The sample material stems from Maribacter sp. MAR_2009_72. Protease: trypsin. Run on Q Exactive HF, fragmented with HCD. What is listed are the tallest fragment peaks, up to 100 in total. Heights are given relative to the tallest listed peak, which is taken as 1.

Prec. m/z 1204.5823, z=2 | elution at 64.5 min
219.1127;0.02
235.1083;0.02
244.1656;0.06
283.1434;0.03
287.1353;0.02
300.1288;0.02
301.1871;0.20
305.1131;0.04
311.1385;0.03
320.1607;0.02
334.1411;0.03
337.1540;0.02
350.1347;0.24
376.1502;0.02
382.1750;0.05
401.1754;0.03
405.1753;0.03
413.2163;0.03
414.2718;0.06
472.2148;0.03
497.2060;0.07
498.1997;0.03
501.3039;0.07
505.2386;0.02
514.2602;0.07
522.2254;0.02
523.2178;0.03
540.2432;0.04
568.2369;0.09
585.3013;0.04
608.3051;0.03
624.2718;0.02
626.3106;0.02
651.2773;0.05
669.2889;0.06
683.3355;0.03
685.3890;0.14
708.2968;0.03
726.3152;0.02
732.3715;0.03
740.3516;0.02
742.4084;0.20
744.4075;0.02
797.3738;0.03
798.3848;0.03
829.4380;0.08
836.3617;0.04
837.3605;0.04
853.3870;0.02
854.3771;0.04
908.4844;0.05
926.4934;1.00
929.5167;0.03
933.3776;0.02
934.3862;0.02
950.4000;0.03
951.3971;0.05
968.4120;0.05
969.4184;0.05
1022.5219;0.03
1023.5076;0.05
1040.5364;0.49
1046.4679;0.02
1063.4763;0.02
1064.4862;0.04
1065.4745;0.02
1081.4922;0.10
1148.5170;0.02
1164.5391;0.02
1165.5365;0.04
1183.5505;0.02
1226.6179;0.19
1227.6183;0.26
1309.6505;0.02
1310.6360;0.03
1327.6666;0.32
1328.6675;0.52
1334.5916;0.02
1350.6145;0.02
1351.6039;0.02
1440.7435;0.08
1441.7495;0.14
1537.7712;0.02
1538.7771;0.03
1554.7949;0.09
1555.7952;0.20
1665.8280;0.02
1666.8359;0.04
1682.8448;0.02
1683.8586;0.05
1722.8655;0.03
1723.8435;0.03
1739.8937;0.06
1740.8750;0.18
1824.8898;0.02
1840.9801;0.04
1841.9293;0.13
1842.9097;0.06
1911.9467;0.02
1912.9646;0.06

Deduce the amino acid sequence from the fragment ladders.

At charge 2+, a precursor m/z of 1204.5823 gives a neutral mass of 2407.150 Da.

The y series is read from the C-terminus and starts from water plus a proton (19.018):
y2 244.1656: +225.1478 = tentatively K + P, order unknown
y3 301.1871: +57.0215 = G
y4 414.2718: +113.0847 = L/I
y5 501.3039: +87.0321 = S
y7 685.3890: +184.0851 = tentatively P + S, order unknown
y8 742.4084: +57.0194 = G
y9 829.4380: +87.0296 = S
y10 926.4934: +97.0554 = P
y11 1040.5364: +114.0430 = N
y12 1226.6179: +186.0815 = W
y13 1327.6666: +101.0487 = T
y14 1440.7435: +113.0769 = L/I
y15 1554.7949: +114.0514 = N
y16 1682.8448: +128.0499 = Q
y? 1911.9467: +229.1019 = tentatively Q + T, order unknown
What remains between the final y ion and the whole peptide (MH+)? 496.21 = a stretch that the mass alone does not identify

b fragments, read from the N-terminus, starting with one proton (1.007):
b? 350.1347: +349.1274 = tentatively W + Y, order unknown
b? 497.2060: +147.0713 = F
b? 568.2369: +71.0309 = A
b? 669.2889: +101.0520 = T
b? 726.3152: +57.0263 = G
b? 854.3771: +128.0619 = Q
b? 968.4120: +114.0349 = N
b? 1081.4922: +113.0802 = L/I

From these steps alone: [349.1274 Da]FATGQNLTWNPSG[184.0851 Da]SLG[225.1478 Da]. Leu and Ile weigh the same, so both are written L.

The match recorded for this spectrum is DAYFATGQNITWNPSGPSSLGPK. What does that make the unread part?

DAY weighs 349.127, for the gap of 349.1274.
PS weighs 184.085, for the gap of 184.0851.
PK weighs 225.148, for the gap of 225.1478.
The whole peptide comes to 2407.144 Da, against 2407.150 measured.

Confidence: firm, 99%
Fragment matches:
* 219.1127 = internal-FA
* 235.1083 = internal-AY
* 244.1656 = y(2)
* 283.1434 = internal-YF-CO
* 287.1353 = internal-TGQ
* 300.1288 = internal-GQN
* 301.1871 = y(3)
* 311.1385 = internal-YF
* 320.1607 = internal-FAT
* 350.1347 = b(3)
* 382.1750 = internal-AYF
* 401.1754 = internal-TGQN
* 413.2163 = internal-GQNI
* 414.2718 = y(4)
* 497.2060 = b(4)
* 501.3039 = y(5)
* 540.2432 = a(5)
* 568.2369 = b(5)
* 651.2773 = b(6)-H2O
* 669.2889 = b(6)
* 685.3890 = y(7)
* 708.2968 = b(7)-H2O
* 726.3152 = b(7)
* 742.4084 = y(8)
* 829.4380 = y(9)
* 836.3617 = b(8)-H2O
* 837.3605 = b(8)-H2O M+1
* 854.3771 = b(8)
* 908.4844 = y(10)-H2O
* 926.4934 = y(10)
* 950.4000 = b(9)-H2O
* 968.4120 = b(9)
* 969.4184 = b(9) M+1
* 1022.5219 = y(11)-H2O
* 1023.5076 = y(11)-NH3
* 1040.5364 = y(11)
* 1063.4763 = b(10)-H2O
* 1081.4922 = b(10)
* 1164.5391 = b(11)-H2O
* 1226.6179 = y(12)
* 1227.6183 = y(12) M+1
* 1309.6505 = y(13)-H2O
* 1310.6360 = y(13)-NH3
* 1327.6666 = y(13)
* 1328.6675 = y(13) M+1
* 1350.6145 = b(12)-H2O
* 1351.6039 = b(12)-NH3
* 1440.7435 = y(14)
* 1537.7712 = y(15)-NH3
* 1538.7771 = y(15)-NH3 M+1
* 1554.7949 = y(15)
* 1665.8280 = y(16)-NH3
* 1666.8359 = y(16)-NH3 M+1
* 1682.8448 = y(16)
* 1911.9467 = y(19)